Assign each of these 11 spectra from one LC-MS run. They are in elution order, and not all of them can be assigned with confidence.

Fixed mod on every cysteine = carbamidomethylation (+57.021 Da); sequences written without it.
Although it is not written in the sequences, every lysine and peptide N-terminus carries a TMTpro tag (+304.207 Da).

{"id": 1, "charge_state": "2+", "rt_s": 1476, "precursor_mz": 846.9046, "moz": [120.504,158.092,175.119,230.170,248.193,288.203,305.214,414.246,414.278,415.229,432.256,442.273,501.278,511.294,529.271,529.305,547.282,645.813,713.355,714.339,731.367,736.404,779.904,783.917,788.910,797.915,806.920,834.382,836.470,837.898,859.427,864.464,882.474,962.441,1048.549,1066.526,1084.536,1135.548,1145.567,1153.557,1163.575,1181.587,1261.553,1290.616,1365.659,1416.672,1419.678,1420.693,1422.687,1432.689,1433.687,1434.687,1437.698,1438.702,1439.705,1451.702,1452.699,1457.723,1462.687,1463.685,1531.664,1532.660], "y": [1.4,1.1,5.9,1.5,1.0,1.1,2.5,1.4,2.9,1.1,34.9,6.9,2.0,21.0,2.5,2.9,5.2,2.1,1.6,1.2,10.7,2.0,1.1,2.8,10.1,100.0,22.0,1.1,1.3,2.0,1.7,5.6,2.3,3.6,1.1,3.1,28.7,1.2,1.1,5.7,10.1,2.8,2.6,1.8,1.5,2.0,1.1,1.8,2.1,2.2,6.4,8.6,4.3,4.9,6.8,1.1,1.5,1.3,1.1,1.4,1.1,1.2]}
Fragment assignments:
175.119	y1+
288.203	y2+
432.256	y4+
547.282	y5+
442.273	b1+
529.305	b2+
882.474	b5+
1261.553	b8+
158.092	y1-NH3+
414.246	y4-H2O+
415.229	y4-NH3+
529.271	y5-H2O+
713.355	y7-H3PO4+
1066.526	y10-H3PO4+
1153.557	y11-H3PO4+
511.294	b2-H2O+
736.404	b4-H2O+
864.464	b5-H2O+
1048.549	b7-H3PO4+
1163.575	b8-H3PO4+
414.278	a1+
797.915	prec-H3PO4++
837.898	prec-H2O++
305.214	cleaved tag
ID: HSPQQPS(ph)N(deam)GSLR (80%); alternatively none of these (20%)

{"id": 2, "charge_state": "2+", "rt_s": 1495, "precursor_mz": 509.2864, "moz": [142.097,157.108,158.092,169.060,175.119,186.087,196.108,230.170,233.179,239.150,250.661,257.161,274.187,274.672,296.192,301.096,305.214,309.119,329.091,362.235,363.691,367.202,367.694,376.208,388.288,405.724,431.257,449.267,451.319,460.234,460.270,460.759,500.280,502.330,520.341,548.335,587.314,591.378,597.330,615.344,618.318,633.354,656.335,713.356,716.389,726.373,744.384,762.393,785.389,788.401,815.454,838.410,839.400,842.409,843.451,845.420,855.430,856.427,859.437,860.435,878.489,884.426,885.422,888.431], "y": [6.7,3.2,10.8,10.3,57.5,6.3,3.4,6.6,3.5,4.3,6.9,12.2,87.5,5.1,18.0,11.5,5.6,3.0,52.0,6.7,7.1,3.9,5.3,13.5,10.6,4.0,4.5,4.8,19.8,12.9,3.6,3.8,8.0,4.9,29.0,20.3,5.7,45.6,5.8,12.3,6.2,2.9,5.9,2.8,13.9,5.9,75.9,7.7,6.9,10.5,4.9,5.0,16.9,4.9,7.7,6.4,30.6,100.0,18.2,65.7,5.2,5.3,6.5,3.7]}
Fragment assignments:
175.119	y1+
274.187	y2+
587.314	y5+
656.335	y6+
362.235	b1+
431.257	b2+
615.344	b4+
744.384	b5+
843.451	b6+
157.108	y1-H2O+
158.092	y1-NH3+
257.161	y2-NH3+
597.330	b4-H2O+
726.373	b5-H2O+
716.389	a5+
815.454	a6+
500.280	prec-H2O++
305.214	cleaved tag
ID: GS(-h2o)PSEVR (65%); alternatively GSPS(-h2o)EVR (20%)

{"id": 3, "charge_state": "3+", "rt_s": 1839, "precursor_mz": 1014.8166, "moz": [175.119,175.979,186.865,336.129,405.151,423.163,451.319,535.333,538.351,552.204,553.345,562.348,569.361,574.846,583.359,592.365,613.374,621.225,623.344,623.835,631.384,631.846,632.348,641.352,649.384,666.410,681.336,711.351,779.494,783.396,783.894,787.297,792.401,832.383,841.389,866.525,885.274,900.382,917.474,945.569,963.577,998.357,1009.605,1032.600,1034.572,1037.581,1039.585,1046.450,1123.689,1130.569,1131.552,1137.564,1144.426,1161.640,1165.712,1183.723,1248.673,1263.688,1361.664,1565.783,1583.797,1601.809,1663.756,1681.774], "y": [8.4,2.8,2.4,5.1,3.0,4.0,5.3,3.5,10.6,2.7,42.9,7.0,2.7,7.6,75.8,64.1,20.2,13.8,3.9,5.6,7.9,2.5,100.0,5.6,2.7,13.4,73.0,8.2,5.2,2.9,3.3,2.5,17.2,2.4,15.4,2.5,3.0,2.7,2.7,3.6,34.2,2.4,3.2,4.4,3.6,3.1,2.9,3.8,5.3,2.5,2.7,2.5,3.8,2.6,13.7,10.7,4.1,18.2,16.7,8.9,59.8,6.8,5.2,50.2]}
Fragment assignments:
451.319	y1+
538.351	y2+
666.410	y3+
779.494	y4+
866.525	y5+
963.577	y6+
1130.569	y7+
649.384	y3-NH3+
945.569	y6-H2O+
1032.600	y7-H3PO4+
1161.640	y8-H3PO4+
1248.673	y9-H3PO4+
1681.774	y12-NH3+
841.389	y12-NH3++
ID: S(ph)DTSSPEVRQSHSES(ph)PSLQSK isolated at M+1 (45%); alternatively SDTSS(ph)PEVRQSHSES(ph)PSLQSK isolated at M+1 (20%); alternatively SDTS(ph)SPEVRQSHSES(ph)PSLQSK isolated at M+1 (10%); alternatively SDT(ph)SSPEVRQSHSES(ph)PSLQSK isolated at M+1 (10%); alternatively none of these (15%)

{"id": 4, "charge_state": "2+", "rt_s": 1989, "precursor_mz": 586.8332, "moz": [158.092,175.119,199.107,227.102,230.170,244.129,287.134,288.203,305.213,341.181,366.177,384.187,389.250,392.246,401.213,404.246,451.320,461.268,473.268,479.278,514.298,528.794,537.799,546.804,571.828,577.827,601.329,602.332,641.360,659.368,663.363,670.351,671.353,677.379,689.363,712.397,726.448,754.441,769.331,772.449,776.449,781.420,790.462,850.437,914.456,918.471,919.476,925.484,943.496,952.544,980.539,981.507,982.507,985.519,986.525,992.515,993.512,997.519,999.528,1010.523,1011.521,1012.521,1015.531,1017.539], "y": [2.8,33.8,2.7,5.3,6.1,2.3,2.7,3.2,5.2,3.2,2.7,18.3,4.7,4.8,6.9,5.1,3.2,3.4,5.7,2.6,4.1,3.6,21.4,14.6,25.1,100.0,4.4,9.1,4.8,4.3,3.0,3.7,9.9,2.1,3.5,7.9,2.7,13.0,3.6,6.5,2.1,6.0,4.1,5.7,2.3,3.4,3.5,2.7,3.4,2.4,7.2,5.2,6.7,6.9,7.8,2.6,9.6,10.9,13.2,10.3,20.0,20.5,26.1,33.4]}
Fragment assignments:
175.119	y1+
401.213	y3+
514.298	y4+
712.397	y6+
781.420	y7+
392.246	b1+
461.268	b2+
659.368	b4+
772.449	b5+
158.092	y1-NH3+
287.134	y2-NH3+
384.187	y3-NH3+
641.360	b4-H2O+
754.441	b5-H2O+
980.539	b7-H2O+
577.827	prec-H2O++
305.213	cleaved tag
ID: SS(-h2o)PTLPER (70%); alternatively SSPT(-h2o)LPER (20%)

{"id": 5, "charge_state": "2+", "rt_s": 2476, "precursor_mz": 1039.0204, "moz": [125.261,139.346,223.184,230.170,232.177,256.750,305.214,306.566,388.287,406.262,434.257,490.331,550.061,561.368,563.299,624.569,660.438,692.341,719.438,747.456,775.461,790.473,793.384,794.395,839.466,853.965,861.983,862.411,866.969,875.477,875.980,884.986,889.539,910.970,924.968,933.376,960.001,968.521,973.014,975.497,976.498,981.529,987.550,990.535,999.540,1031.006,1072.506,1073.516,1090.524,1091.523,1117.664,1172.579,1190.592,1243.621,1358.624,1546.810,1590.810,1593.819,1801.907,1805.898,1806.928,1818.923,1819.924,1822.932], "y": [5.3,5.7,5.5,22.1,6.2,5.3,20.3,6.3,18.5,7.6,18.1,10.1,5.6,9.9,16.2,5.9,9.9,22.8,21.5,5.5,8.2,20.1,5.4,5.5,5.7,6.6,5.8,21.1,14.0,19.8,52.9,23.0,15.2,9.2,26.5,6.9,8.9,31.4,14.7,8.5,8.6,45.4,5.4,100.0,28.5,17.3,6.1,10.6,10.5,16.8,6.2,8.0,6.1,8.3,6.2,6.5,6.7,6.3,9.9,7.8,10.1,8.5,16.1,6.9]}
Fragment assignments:
719.438	y4+
790.473	y5+
889.539	y6+
1117.664	y8+
434.257	b1+
563.299	b2+
692.341	b3+
793.384	b4+
1358.624	b9+
987.550	y7-NH3+
862.411	b5-H3PO4+
975.497	b6-H3PO4+
1090.524	b7-H3PO4+
875.477	b11-H3PO4++
406.262	a1+
561.368	internal AGK
660.438	internal VAGK
305.214	cleaved tag
794.395	b4+ isotope
976.498	b6-H3PO4+ isotope
ID: EEETS(ph)IDVAGKPN (95%)
Modifications: phosphorylation on S5
Calculated monoisotopic mass: 2076.0273 Da
Stretches of unproven order: I6-D7, G10-N13

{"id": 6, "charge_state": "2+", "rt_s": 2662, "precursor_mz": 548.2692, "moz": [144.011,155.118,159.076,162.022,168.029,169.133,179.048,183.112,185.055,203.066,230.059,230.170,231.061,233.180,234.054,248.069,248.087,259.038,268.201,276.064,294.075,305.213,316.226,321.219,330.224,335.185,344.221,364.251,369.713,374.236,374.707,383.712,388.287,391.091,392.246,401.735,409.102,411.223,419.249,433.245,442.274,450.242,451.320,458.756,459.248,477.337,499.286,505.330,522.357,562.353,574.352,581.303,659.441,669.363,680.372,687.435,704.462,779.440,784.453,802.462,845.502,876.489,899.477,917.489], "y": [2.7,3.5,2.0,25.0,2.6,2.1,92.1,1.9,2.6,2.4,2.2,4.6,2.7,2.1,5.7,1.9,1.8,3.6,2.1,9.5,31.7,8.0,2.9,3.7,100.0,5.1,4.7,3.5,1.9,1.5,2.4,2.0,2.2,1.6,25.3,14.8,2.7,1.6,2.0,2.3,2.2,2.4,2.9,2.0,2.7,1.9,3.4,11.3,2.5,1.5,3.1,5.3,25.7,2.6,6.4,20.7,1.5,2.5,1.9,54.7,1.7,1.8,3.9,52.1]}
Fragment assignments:
179.048	y1+
294.075	y2+
409.102	y3+
392.246	b1+
505.330	b2+
574.352	b3+
687.435	b4+
802.462	b5+
917.489	b6+
276.064	y2-H2O+
391.091	y3-H2O+
784.453	b5-H2O+
899.477	b6-H2O+
364.251	a1+
477.337	a2+
659.441	a4+
155.118	internal LS(-h2o)-CO
183.112	internal LS(-h2o)
203.066	internal DD-CO
231.061	internal DD
411.223	internal LS(-h2o)LD
305.213	cleaved tag
ID: SLS(-h2o)LDDC (90%)
Modifications: dehydration on S3
Calculated monoisotopic mass: 1094.5239 Da
Stretches of unproven order: none

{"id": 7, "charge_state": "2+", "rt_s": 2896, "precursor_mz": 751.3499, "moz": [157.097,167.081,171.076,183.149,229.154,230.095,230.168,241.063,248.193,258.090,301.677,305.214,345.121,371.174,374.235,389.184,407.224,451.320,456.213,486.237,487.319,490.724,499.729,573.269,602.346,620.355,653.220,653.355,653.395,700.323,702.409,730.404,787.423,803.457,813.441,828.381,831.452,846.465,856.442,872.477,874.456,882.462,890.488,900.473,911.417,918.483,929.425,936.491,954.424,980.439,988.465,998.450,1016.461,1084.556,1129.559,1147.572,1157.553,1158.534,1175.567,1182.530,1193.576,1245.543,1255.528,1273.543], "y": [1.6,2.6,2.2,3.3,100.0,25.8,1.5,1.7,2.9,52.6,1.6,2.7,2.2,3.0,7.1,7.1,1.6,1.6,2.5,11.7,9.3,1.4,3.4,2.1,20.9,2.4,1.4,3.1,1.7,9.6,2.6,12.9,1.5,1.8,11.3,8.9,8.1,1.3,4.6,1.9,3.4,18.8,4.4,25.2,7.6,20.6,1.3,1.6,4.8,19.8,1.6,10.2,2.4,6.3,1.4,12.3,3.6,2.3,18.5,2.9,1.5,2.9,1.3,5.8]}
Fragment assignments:
229.154	y2+
389.184	y3+
486.237	y4+
573.269	y5+
700.323	b3+
828.381	b4+
929.425	b5+
1016.461	b6+
1273.543	b8+
371.174	y3-H2O+
487.319	b2-H3PO4+
602.346	b3-H3PO4+
730.404	b4-H3PO4+
831.452	b5-H3PO4+
911.417	b5-H2O+
918.483	b6-H3PO4+
998.450	b6-H2O+
1175.567	b8-H3PO4+
1255.528	b8-H2O+
988.465	a6+
1245.543	a8+
230.095	internal PC-CO
258.090	internal PC
345.121	internal SPC
305.214	cleaved tag
ID: S(ph)LDQTSPCPL (99%)
Modifications: phosphorylation on S1
Calculated monoisotopic mass: 1500.6856 Da
Stretches of unproven order: S1-D3, P9-L10

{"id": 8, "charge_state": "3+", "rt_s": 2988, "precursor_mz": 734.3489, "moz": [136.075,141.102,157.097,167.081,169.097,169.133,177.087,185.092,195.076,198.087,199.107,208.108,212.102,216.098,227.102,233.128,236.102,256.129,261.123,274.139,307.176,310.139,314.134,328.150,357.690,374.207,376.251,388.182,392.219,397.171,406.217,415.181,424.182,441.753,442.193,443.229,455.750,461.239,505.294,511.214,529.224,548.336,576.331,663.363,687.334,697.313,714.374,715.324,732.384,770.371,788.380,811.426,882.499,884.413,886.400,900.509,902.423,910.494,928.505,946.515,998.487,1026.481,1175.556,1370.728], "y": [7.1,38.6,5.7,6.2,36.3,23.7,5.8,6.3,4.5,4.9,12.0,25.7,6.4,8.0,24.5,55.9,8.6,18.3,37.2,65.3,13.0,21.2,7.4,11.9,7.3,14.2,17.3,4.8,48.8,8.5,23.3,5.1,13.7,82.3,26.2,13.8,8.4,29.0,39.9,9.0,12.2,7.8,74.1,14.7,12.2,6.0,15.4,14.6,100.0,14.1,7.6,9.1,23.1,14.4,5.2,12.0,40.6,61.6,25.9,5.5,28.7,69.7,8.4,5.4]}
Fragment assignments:
177.087	y2+
274.139	y3+
388.182	y4+
715.324	y7+
1175.556	y11+
376.251	b1+
505.294	b2+
576.331	b3+
663.363	b4+
1026.481	b7+
256.129	y3-H2O+
697.313	y7-H2O+
732.384	b5-H3PO4+
928.505	b7-H3PO4+
548.336	a3+
998.487	a7+
310.139	internal PET-H2O
314.134	internal SPE
328.150	internal PET
374.207	internal PYL
415.181	internal SPET
442.193	internal PETN
461.239	internal PYLS
687.334	internal PYLSPE
136.075	imm Y
ID: AEASS(ph)PVPYLSPETNPAS (98%)
Modifications: phosphorylation on S5
Calculated monoisotopic mass: 2200.0262 Da
Stretches of unproven order: S5-V7, P8-S11, P12-T14, A17-S18

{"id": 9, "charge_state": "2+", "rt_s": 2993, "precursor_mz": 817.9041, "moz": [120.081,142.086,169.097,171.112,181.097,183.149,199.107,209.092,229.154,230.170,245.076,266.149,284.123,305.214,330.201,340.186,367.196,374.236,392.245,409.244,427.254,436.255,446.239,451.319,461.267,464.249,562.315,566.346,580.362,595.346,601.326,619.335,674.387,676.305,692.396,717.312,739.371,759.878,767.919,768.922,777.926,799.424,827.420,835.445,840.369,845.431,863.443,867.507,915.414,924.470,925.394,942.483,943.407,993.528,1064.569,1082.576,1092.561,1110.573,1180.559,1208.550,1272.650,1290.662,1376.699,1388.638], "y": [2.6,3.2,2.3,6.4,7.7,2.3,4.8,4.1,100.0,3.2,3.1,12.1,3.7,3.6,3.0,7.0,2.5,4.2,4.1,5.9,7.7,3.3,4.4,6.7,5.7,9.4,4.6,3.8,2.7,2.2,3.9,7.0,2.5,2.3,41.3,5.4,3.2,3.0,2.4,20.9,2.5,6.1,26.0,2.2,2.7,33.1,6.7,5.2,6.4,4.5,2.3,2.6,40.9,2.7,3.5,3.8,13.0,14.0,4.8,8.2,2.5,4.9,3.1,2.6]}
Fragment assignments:
229.154	y2+
330.201	y3+
427.254	y4+
595.346	y6+
692.396	y7+
392.245	b1+
717.312	b4+
943.407	b6+
1208.550	b9+
409.244	y4-H2O+
674.387	y7-H2O+
461.267	b2-H3PO4+
562.315	b3-H3PO4+
619.335	b4-H3PO4+
845.431	b6-H3PO4+
925.394	b6-H2O+
942.483	b7-H3PO4+
1110.573	b9-H3PO4+
1388.638	b11-H2O+
915.414	a6+
1180.559	a9+
169.097	internal PA
171.112	internal PT-CO
181.097	internal PT-H2O
199.107	internal PT
266.149	internal PPA
284.123	internal GPE
367.196	internal PAPT
464.249	internal PPAPT
305.214	cleaved tag
ID: SS(ph)TGPEPPAPTPL (75%); alternatively SST(ph)GPEPPAPTPL (20%)

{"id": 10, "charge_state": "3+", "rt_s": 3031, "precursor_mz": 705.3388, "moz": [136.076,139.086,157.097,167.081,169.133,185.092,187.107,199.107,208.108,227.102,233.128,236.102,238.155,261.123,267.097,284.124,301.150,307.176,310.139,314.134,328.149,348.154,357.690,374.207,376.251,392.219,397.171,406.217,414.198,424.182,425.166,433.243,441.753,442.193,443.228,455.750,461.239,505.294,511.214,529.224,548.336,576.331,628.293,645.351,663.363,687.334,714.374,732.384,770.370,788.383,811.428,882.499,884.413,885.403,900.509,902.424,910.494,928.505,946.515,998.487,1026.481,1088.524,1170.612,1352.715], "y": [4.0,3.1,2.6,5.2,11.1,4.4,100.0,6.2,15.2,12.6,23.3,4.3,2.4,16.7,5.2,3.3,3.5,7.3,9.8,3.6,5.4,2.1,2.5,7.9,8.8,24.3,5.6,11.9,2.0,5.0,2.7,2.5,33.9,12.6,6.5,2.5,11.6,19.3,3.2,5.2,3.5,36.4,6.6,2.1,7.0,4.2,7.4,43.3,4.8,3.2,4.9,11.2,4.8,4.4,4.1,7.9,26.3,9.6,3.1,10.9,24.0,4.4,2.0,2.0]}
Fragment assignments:
187.107	y2+
301.150	y3+
628.293	y6+
1088.524	y10+
376.251	b1+
505.294	b2+
576.331	b3+
663.363	b4+
1026.481	b7+
284.124	y3-NH3+
645.351	b4-H2O+
732.384	b5-H3PO4+
928.505	b7-H3PO4+
548.336	a3+
998.487	a7+
157.097	internal SP-CO
167.081	internal SP-H2O
185.092	internal SP
199.107	internal PE-CO
227.102	internal PE
233.128	internal PY-CO
261.123	internal PY
310.139	internal PET-H2O
314.134	internal SPE
328.149	internal PET
374.207	internal PYL
442.193	internal PETN
461.239	internal PYLS
687.334	internal PYLSPE
136.076	imm Y
ID: AEASS(ph)PVPYLSPETNPA (98%)
Modifications: phosphorylation on S5
Calculated monoisotopic mass: 2112.9941 Da
Stretches of unproven order: S5-V7, P8-S11, P12-T14, P16-A17

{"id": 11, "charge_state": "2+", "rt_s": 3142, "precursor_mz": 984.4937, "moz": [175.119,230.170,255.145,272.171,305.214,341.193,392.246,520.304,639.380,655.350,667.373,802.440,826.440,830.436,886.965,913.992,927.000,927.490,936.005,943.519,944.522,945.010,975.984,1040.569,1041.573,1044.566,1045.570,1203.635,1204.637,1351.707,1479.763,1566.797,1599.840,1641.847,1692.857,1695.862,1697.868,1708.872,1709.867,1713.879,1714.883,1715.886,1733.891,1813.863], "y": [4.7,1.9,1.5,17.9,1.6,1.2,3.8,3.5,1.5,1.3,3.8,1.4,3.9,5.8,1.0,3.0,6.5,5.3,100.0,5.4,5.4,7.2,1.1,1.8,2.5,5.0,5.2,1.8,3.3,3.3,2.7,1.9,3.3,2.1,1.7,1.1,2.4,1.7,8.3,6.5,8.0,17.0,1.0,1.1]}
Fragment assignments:
175.119	y1+
272.171	y2+
392.246	b1+
520.304	b2+
667.373	b3+
830.436	b4+
943.519	b5+
1044.566	b6+
255.145	y2-NH3+
341.193	y3-H3PO4+
826.440	y8-H3PO4+
927.490	y9-H3PO4+
1040.569	y10-H3PO4+
1203.635	y11-H3PO4+
639.380	a3+
802.440	a4+
975.984	prec-NH3++
305.214	cleaved tag
944.522	b5+ isotope
1045.570	b6+ isotope
ID: SQFYITPSTSLS(ph)PR (90%)
Modifications: phosphorylation on S12
Calculated monoisotopic mass: 1966.9726 Da
Stretches of unproven order: P7-S12

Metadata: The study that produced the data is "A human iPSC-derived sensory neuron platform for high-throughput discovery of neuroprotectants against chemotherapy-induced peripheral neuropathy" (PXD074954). The biological source of the sample is Homo sapiens. The study builds a human iPSC-derived sensory neuron model of paclitaxel-induced axon degeneration and screens kinase inhibitors for neuroprotection, identifying STE20 kinases (MAP4K4, MINK1, TNIK) as targets. This dataset holds the 24 high-pH reversed-phase fractions of one TMTpro 18plex phosphoproteome multiplex, in which the compared conditions are mixed within each run. SDS lysis, reduction/alkylation, methanol/chloroform precipitation, Lys-C/trypsin digestion, Fe-NTA phosphopeptide enrichment, TMTpro 18plex labelling, high-pH reversed-phase fractionation into 24 fractions, LC-MS/MS on Orbitrap Ascend. Experimental condition: run type: fraction series; extract: Fe-NTA phosphopeptide enrichment; fraction: 7. Proteolysis was carried out with trypsin. MS/MS on Orbitrap Ascend, fragmentation by HCD.